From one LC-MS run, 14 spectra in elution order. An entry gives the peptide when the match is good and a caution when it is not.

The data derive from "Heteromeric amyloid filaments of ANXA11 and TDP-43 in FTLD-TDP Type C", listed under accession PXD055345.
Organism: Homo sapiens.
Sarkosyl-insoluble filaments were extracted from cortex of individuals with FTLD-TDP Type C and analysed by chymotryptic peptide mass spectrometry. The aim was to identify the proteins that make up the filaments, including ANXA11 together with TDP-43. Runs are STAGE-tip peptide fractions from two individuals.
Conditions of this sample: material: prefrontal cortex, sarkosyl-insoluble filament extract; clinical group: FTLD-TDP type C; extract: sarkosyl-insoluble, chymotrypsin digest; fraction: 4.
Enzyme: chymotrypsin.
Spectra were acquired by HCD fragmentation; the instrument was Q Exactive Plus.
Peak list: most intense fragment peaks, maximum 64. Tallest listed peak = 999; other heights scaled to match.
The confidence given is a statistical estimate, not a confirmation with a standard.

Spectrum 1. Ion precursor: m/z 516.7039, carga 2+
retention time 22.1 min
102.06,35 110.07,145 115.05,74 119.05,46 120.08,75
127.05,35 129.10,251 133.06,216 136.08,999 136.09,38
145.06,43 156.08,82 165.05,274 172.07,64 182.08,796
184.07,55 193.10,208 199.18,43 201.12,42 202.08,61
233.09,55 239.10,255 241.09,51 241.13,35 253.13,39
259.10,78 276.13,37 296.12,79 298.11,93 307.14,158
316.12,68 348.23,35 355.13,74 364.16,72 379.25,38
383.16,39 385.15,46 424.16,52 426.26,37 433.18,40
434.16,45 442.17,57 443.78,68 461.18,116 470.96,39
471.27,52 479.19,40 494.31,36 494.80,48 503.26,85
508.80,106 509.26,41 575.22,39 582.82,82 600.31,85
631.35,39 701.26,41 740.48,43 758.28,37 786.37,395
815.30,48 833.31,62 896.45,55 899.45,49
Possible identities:
#1 GGGYGSGGGSGGY [0.40]
#2 GSGGYGGGSGGGY [0.35]
#3 GGSYGGGGSGGGY [0.25]
Matched peaks under the best match:
182.08 → y1 +Y
239.10 → y2 +G
296.12 → y3 +G
383.16 → y4 +S
115.05 → b2 +GG
172.07 → b3 +G
479.19 → b6 +YGS
461.18 → b6-H2O
575.22 → b8-H2O
833.31 → b12-H2O
184.07 → int. GSG-H2O
202.08 → int. GSG
259.10 → int. GSGG
136.08 → immonium Y

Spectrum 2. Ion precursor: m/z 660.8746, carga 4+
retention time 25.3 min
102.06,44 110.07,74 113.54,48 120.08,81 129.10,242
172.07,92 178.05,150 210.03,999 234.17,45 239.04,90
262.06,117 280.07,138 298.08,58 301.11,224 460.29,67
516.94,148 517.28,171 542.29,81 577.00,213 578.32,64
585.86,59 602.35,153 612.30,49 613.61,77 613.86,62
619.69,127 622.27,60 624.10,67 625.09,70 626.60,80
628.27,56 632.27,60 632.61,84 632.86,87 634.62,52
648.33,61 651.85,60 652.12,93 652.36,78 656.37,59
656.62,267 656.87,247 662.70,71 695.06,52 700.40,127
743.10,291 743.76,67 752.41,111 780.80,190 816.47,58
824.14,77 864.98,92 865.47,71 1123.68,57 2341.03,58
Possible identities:
#1 GNEIKLEKPKGKDSKKERDARTL [0.99]
Modified residues: none | Share of listed intensity explained: 39% | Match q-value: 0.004 | Source protein: Nucleolin (NCL, P19338) | Position in protein: 373-395
Matched peaks:
460.29 → y4
602.35 → y10(2+)
752.41 → y13(2+) +GKD
816.47 → y14(2+) +K
864.98 → y15(2+) +P
577.00 → y15(3+)
619.69 → y16(3+) +K
662.70 → y17(3+) +E
700.40 → y18(3+) +L
743.10 → y19(3+) +K
780.80 → y20(3+) +I
172.07 → b2 +GN
301.11 → b3 +E
542.29 → b5 +IK
656.37 → prec-H2O(4+)
656.62 → prec-NH3(4+)
102.06 → immonium E
656.87 → prec-NH3(4+) iso1

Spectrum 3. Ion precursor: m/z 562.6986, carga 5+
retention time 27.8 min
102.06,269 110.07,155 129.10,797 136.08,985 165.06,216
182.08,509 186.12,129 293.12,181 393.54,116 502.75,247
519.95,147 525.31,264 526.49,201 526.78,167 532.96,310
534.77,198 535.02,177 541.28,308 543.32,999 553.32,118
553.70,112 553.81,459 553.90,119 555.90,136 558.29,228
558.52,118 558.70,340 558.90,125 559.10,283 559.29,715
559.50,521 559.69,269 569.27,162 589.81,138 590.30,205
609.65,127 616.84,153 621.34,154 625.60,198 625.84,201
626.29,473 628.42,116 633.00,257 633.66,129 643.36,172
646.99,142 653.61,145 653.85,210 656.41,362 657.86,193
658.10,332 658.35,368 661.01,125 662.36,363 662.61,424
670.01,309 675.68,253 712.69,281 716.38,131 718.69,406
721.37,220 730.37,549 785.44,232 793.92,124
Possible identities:
#1 RVISSIEQKTERNEKKQQMGKEY [0.90]
Modified residues: none | Share of listed intensity explained: 38% | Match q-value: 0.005 | Source protein: 14-3-3 protein beta/alpha (YWHAB, P31946) | Position in protein: 62-84
Matched peaks:
182.08 → y1 +Y
590.30 → y14(3+)
633.00 → y15(3+) +K
675.68 → y16(3+) +Q
718.69 → y17(3+) +E
543.32 → b5
656.41 → b6 +I
785.44 → b7 +E
293.12 → y2-H2O
525.31 → b5-H2O
559.10 → prec-H2O(5+)
559.29 → prec-NH3(5+)
102.06 → immonium E
136.08 → immonium Y
559.50 → prec-NH3(5+) iso1
559.69 → prec-NH3(5+) iso2

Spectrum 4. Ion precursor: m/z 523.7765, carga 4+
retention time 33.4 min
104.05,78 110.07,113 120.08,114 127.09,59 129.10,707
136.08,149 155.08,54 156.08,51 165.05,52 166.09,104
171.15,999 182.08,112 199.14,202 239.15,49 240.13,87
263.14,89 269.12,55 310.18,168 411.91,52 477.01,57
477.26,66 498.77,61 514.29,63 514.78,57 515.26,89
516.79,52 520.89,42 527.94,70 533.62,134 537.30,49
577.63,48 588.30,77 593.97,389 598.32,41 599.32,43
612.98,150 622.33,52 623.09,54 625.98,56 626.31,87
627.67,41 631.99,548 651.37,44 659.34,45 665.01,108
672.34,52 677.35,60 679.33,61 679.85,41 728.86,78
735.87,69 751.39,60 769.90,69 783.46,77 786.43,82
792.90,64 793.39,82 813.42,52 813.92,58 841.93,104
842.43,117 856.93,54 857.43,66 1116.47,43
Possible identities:
#1 VVGGPGSGKGTQC[Carbamidomethyl]EKIVQKY [0.99]
Modified residues: carbamidomethylation on C13 | Share of listed intensity explained: 49% | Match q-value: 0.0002 | Source protein: Adenylate kinase isoenzyme 1 (AK1, P00568) | Position in protein: 13-32
Matched peaks:
182.08 → y1 +Y
310.18 → y2 +K
537.30 → y4 +VQ
677.35 → y11(2+)
769.90 → y13(2+) +GK
813.42 → y14(2+) +S
841.93 → y15(2+) +G
593.97 → y16(3+) +P
612.98 → y17(3+) +G
631.99 → y18(3+) +G
665.01 → y19(3+) +V
199.14 → b2 +VV
171.15 → a2
127.09 → int. GP-CO
155.08 → int. GP
269.12 → int. GGPG
136.08 → immonium Y
813.92 → y14(2+) iso1
842.43 → y15(2+) iso1

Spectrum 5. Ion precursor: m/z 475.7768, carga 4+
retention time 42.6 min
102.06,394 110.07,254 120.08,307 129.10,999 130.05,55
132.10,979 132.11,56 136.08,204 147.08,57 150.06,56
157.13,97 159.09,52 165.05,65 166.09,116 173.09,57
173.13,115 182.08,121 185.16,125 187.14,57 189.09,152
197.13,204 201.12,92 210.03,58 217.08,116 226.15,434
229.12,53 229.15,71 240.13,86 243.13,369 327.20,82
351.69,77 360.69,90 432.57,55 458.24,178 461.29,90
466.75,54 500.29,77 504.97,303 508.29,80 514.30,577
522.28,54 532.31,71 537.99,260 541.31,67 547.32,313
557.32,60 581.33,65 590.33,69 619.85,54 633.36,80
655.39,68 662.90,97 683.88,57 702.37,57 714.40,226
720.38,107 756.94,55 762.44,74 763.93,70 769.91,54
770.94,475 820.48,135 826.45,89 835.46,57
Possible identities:
#1 SEKERQIKKQTALVEL [0.90]
Modified residues: none | Share of listed intensity explained: 39% | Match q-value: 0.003 | Source protein: Albumin (ALB, P02768) | Position in protein: 541-556
Matched peaks:
132.10 → y1 +L
217.08 → b2 +SE
173.09 → b3(2+) +K
500.29 → b8(2+)
714.40 → b12(2+)
770.94 → b13(2+) +L
514.30 → b13(3+)
820.48 → b14(2+) +V
547.32 → b14(3+)
590.33 → b15(3+) +E
243.13 → y2-H2O
619.85 → b10-NH3(2+)
189.09 → a2
102.06 → immonium E

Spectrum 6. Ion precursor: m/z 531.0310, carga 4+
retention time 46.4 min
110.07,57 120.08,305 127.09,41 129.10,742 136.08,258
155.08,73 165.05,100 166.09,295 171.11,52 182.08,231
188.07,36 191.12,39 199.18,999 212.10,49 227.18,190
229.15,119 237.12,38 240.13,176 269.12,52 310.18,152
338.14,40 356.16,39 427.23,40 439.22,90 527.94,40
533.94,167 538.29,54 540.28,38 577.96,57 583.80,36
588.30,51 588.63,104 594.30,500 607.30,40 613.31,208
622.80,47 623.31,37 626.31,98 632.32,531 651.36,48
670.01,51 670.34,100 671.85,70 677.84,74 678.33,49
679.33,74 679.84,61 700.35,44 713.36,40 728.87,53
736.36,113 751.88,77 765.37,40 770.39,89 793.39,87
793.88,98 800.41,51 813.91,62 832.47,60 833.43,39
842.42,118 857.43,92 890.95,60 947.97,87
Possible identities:
#1 IIGGPGSGKGTQC[Carbamidomethyl]EKLVEKY [0.99]
Modified residues: carbamidomethylation on C13 | Share of listed intensity explained: 53% | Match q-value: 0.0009 | Source protein: Adenylate kinase isoenzyme 5 (AK5, Q9Y6K8) | Position in protein: 381-400
Matched peaks:
182.08 → y1 +Y
310.18 → y2 +K
439.22 → y3 +E
538.29 → y4 +V
677.84 → y11(2+)
770.39 → y13(2+) +GK
813.91 → y14(2+) +S
842.42 → y15(2+) +G
890.95 → y16(2+) +P
594.30 → y16(3+)
613.31 → y17(3+) +G
947.97 → y18(2+) +G
632.32 → y18(3+)
670.01 → y19(3+) +I
227.18 → b2 +II
607.30 → b13(2+)
833.43 → b17-NH3(2+)
199.18 → a2
127.09 → int. GP-CO
155.08 → int. GP
171.11 → int. IG
212.10 → int. GGP
269.12 → int. GGPG
427.23 → int. PGSGK
136.08 → immonium Y
670.34 → y19(3+) iso1

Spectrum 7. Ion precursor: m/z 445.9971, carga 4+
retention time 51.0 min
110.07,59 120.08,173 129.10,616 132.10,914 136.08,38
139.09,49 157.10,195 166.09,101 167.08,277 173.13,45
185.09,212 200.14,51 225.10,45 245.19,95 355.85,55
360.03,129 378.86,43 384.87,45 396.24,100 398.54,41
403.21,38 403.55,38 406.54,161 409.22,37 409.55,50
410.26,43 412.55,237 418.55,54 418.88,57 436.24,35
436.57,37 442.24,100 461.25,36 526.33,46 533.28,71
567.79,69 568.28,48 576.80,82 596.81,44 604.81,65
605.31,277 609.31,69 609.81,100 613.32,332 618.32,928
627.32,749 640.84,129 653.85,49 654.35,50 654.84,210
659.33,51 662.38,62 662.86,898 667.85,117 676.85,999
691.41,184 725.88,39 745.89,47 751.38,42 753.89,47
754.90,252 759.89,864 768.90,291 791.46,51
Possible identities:
#1 ALRRGTEHSGSTVPSIL [0.90]
Modified residues: none | Share of listed intensity explained: 57% | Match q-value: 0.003 | Source protein: V-type proton ATPase 116 kDa subunit a 1 (ATP6V0A1, Q93050) | Position in protein: 336-352
Matched peaks:
132.10 → y1 +L
245.19 → y2 +I
461.25 → b8(2+)
533.28 → b10(2+) +SG
355.85 → b10(3+)
576.80 → b11(2+) +S
384.87 → b11(3+)
627.32 → b12(2+) +T
418.55 → b12(3+)
676.85 → b13(2+) +V
768.90 → b15(2+) +PS
605.31 → y12-H2O(2+)
567.79 → b11-H2O(2+)
568.28 → b11-NH3(2+)
618.32 → b12-H2O(2+)
667.85 → b13-H2O(2+)
759.89 → b15-H2O(2+)
157.10 → int. PS-CO
167.08 → int. PS-H2O
185.09 → int. PS
225.10 → int. HS
110.07 → immonium H
418.88 → b12(3+) iso1

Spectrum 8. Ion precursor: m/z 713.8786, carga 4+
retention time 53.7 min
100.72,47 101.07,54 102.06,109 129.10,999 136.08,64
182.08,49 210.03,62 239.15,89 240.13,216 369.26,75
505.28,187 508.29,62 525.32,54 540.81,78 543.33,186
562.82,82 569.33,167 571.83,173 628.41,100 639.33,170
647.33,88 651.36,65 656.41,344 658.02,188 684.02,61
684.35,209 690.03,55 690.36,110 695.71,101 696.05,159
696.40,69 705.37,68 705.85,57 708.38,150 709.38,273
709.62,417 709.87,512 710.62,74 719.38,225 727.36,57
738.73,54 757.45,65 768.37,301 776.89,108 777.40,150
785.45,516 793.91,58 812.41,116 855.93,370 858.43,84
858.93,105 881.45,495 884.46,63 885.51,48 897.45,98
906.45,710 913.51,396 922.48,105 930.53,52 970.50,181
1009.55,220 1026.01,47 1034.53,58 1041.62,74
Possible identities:
#1 RVISSIEQKTSADGNEKKIEMVRAY [0.99]
Modified residues: none | Share of listed intensity explained: 78% | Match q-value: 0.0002 | Source protein: 14-3-3 protein gamma (YWHAG, P61981) | Position in protein: 61-85
Matched peaks:
182.08 → y1 +Y
508.29 → y4 +VRA
639.33 → y5 +M
768.37 → y6 +E
881.45 → y7 +I
1009.55 → y8 +K
505.28 → y8(2+)
569.33 → y9(2+) +K
719.38 → y12(2+) +GNE
776.89 → y13(2+) +D
812.41 → y14(2+) +A
855.93 → y15(2+) +S
906.45 → y16(2+) +T
970.50 → y17(2+) +K
647.33 → y17(3+)
1034.53 → y18(2+) +Q
369.26 → b3 +RVI
543.33 → b5 +SS
656.41 → b6 +I
785.45 → b7 +E
913.51 → b8 +Q
571.83 → b10(2+) +KT
708.38 → b13(2+) +SAD
793.91 → b15(2+) +GN
858.43 → b16(2+) +E
922.48 → b17(2+) +K
658.02 → b18(3+) +K
695.71 → b19(3+) +I
738.73 → b20(3+) +E
897.45 → y16-H2O(2+)
1026.01 → y18-NH3(2+)
239.15 → b2-NH3
525.32 → b5-H2O
562.82 → b10-H2O(2+)
628.41 → a6
757.45 → a7
885.51 → a8
709.38 → prec-H2O(4+)
709.62 → prec-NH3(4+)
101.07 → immonium Q
102.06 → immonium E
136.08 → immonium Y
696.05 → b19(3+) iso1
709.87 → prec-NH3(4+) iso1
777.40 → y13(2+) iso1
858.93 → b16(2+) iso1

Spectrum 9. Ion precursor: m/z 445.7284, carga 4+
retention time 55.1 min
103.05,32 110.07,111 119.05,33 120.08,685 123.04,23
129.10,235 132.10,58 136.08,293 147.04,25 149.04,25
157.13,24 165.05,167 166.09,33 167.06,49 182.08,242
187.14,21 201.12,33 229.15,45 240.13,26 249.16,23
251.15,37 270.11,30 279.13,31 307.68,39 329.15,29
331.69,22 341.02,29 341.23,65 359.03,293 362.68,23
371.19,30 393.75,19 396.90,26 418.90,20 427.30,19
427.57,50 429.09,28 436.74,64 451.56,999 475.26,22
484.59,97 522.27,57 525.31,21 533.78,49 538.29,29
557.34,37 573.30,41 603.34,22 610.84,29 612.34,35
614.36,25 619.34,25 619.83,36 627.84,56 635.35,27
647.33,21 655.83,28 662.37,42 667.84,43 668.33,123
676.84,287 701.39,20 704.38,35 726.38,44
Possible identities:
#1 RRPPGREAYPGDVFY [0.90]
Modified residues: none | Share of listed intensity explained: 55% | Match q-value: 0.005 | Source protein: ATP synthase F(1) complex subunit alpha, mitochondrial (ATP5F1A, P25705) | Position in protein: 329-343
Matched peaks:
182.08 → y1 +Y
329.15 → y2 +F
676.84 → b12(2+)
451.56 → b12(3+)
726.38 → b13(2+) +V
484.59 → b13(3+)
533.78 → b9-NH3(2+)
667.84 → b12-H2O(2+)
668.33 → b12-NH3(2+)
270.11 → int. PGD
120.08 → immonium F
136.08 → immonium Y

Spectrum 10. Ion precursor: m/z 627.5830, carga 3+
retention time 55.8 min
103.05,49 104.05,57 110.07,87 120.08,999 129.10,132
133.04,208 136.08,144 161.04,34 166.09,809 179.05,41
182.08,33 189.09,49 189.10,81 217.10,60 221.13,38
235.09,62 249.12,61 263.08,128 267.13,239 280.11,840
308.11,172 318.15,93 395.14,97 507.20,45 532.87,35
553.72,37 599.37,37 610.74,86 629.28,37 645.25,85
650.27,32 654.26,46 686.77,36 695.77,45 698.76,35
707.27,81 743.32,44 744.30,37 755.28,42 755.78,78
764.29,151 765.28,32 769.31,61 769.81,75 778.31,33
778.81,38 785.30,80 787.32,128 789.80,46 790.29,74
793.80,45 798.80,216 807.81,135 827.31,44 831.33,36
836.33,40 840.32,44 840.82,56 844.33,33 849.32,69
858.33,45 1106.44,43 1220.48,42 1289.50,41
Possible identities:
#1 C[Carbamidomethyl]FSGMSDHRYGDGGSTF [0.90]
Modified residues: carbamidomethylation on C1 | Share of listed intensity explained: 69% | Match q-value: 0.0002 | Source protein: Heterogeneous nuclear ribonucleoprotein H (HNRNPH1, P31943) | Position in protein: 267-283
Matched peaks:
166.09 → y1 +F
267.13 → y2 +T
787.32 → y15(2+)
308.11 → b2 +C[Carbamidomethyl]F
395.14 → b3 +S
707.27 → b12(2+)
764.29 → b14(2+) +GG
807.81 → b15(2+) +S
858.33 → b16(2+) +T
249.12 → y2-H2O
778.31 → y15-H2O(2+)
778.81 → y15-NH3(2+)
698.76 → b12-NH3(2+)
755.28 → b14-H2O(2+)
755.78 → b14-NH3(2+)
798.80 → b15-H2O(2+)
849.32 → b16-H2O(2+)
133.04 → a1
280.11 → a2
189.09 → int. ST
104.05 → immonium M
110.07 → immonium H
120.08 → immonium F
136.08 → immonium Y

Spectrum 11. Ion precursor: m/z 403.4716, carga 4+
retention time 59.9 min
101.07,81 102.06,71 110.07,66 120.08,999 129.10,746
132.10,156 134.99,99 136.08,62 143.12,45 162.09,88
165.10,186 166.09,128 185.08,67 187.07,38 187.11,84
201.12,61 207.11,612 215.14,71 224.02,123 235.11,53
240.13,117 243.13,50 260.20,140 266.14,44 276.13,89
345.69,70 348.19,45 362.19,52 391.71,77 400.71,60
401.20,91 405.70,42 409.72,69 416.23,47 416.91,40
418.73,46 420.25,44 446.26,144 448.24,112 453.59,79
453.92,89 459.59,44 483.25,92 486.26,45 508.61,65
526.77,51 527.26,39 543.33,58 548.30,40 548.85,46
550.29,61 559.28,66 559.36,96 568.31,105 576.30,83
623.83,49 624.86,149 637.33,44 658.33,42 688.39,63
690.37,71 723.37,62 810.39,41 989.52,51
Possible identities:
#1 SFQPRGHLEIGEKL [0.99]
Modified residues: none | Share of listed intensity explained: 44% | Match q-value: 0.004 | Source protein: Serine--tRNA ligase, mitochondrial (SARS2, Q9NP81) | Position in protein: 199-212
Matched peaks:
132.10 → y1 +L
260.20 → y2 +K
446.26 → y4 +GE
688.39 → y6 +EI
624.86 → y11(2+)
416.91 → y11(3+)
459.59 → y12(3+) +Q
508.61 → y13(3+) +F
235.11 → b2 +SF
810.39 → b7
405.70 → b7(2+)
526.77 → b9(2+) +LE
207.11 → a2
448.24 → int. PRGH
690.37 → int. PRGHLE
101.07 → immonium Q
102.06 → immonium E
110.07 → immonium H
120.08 → immonium F

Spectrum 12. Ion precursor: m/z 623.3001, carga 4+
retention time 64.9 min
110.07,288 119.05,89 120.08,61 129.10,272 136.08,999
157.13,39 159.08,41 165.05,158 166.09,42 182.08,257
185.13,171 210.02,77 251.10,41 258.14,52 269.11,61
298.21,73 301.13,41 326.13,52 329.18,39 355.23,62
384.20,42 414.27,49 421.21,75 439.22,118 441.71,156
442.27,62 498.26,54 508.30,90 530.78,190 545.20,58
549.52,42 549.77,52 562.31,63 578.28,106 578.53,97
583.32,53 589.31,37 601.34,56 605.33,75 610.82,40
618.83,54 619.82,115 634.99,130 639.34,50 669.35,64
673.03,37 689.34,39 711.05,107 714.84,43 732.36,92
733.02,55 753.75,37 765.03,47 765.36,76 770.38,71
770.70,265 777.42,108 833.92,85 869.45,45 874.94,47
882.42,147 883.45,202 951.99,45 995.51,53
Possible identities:
#1 IRTHMQDLKDVTNNVHYENY [0.99]
Modified residues: none | Share of listed intensity explained: 50% | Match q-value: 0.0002 | Source protein: Septin-7 (SEPTIN7, Q16181) | Position in protein: 290-309
Matched peaks:
182.08 → y1 +Y
508.30 → b4
639.34 → b5 +M
384.20 → b6(2+) +Q
882.42 → b7 +D
441.71 → b7(2+)
995.51 → b8 +L
498.26 → b8(2+)
562.31 → b9(2+) +K
619.82 → b10(2+) +D
669.35 → b11(2+) +V
833.92 → b14(2+) +TNN
883.45 → b15(2+) +V
589.31 → b15(3+)
951.99 → b16(2+) +H
634.99 → b16(3+)
689.34 → b17(3+) +Y
732.36 → b18(3+) +E
770.38 → b19(3+) +N
610.82 → b10-H2O(2+)
874.94 → b15-NH3(2+)
301.13 → int. HY
110.07 → immonium H
136.08 → immonium Y

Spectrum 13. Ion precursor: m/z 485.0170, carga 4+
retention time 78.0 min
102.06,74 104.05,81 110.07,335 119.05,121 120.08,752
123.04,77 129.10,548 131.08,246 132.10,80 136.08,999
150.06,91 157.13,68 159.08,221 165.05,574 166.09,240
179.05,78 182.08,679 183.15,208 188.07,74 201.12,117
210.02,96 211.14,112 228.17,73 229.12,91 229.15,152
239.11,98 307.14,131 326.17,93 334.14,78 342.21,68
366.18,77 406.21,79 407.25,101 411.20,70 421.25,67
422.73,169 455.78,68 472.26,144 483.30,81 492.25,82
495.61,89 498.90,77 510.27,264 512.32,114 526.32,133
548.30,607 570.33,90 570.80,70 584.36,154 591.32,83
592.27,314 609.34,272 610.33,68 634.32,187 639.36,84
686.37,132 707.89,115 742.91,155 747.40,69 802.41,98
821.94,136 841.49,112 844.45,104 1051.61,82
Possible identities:
#1 SAIGKREVPIPEHIDIY [0.90]
Modified residues: none | Share of listed intensity explained: 40% | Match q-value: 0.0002 | Source protein: ATP-binding cassette sub-family F member 2 (ABCF2, Q9UG63) | Position in protein: 129-145
Matched peaks:
182.08 → y1 +Y
159.08 → b2 +SA
841.49 → b8
421.25 → b8(2+)
526.32 → b10(2+) +PI
639.36 → b12(2+) +PE
707.89 → b13(2+) +H
472.26 → b13(3+)
821.94 → b15(2+) +ID
548.30 → b15(3+)
131.08 → a2
326.17 → int. EVP
366.18 → int. HID
592.27 → int. PEHID
102.06 → immonium E
110.07 → immonium H
136.08 → immonium Y

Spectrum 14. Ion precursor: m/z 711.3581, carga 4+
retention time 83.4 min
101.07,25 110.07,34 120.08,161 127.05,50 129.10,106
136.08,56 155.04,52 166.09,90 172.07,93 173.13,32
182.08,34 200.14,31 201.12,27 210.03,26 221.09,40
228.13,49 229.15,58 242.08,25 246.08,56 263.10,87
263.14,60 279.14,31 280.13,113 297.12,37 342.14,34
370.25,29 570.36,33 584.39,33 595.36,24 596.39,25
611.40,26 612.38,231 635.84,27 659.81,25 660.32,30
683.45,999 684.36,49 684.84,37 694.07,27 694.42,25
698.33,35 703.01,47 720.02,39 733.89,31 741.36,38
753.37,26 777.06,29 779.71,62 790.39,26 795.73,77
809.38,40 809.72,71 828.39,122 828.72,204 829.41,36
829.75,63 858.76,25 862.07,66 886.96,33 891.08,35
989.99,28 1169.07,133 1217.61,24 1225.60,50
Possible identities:
#1 AKKIEPELDGSAQVTSHDASTNGLINF [0.90]
Modified residues: none | Share of listed intensity explained: 22% | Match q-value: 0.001 | Source protein: Glucose-6-phosphate isomerase (GPI, P06744) | Position in protein: 522-548
Matched peaks:
166.09 → y1 +F
280.13 → y2 +N
200.14 → b2 +AK
570.36 → b5 +KIE
684.36 → b13(2+)
733.89 → b14(2+) +V
1169.07 → b23(2+)
779.71 → b23(3+)
1225.60 → b24(2+) +L
263.10 → y2-NH3
660.32 → y6-NH3
829.41 → y16-NH3(2+)
101.07 → immonium Q
110.07 → immonium H
120.08 → immonium F